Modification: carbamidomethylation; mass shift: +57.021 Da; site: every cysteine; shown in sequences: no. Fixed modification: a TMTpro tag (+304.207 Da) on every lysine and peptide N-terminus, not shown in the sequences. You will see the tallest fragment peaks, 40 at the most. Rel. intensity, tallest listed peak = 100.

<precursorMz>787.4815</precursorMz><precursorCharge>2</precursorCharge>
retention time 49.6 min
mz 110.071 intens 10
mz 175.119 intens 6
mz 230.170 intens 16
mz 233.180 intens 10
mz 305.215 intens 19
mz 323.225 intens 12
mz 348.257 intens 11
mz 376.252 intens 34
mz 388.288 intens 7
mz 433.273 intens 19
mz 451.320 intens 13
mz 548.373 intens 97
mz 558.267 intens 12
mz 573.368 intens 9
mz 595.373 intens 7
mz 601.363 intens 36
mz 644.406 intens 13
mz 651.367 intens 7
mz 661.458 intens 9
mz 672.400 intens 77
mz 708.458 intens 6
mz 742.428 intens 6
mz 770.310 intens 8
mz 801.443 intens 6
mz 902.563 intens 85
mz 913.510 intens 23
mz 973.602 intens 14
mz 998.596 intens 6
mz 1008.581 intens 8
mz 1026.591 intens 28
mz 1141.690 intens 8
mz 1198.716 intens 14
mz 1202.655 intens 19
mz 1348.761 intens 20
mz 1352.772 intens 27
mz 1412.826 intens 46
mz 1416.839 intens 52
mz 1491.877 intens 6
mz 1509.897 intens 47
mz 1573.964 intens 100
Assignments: 451.32 y1, 548.37 y2, 661.46 y3, 902.56 y6, 973.60 y7, 1141.69 y9, 1198.72 y10, 376.25 b1, 433.27 b2, 601.36 b4, 672.40 b5, 913.51 b8, 1026.59 b9, 1008.58 b9-H2O, 348.26 a1, 573.37 a4, 644.41 a5, 998.60 a9, 1573.96 parent, 305.22 intact tag
First choice: AGPAAPGSLPK [near certain]
Modified residues: only the fixed ones | Molecular formula: C59[13C]14H122N14[15N]4O19 | Monoisotopic mass: 1572.9485 Da | Precursor error: -0.0 ppm | Backbone bonds with an ion: 7 of 10 | Protein's organism: Rattus norvegicus | Neutral mass: 1572.948 Da | Order not shown by the fragments: P3-A4, P6-S8

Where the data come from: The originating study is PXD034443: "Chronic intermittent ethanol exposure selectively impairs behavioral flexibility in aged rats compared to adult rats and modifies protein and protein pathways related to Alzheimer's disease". organism=Rattus norvegicus. Experimental condition: material: hippocampus; time: aged (70 weeks old at start); tmt mix: ethanol gavage and water gavage rats; fraction: 8. Enzymatic digestion was performed using trypsin. The mass spectrometer was Q Exactive HF.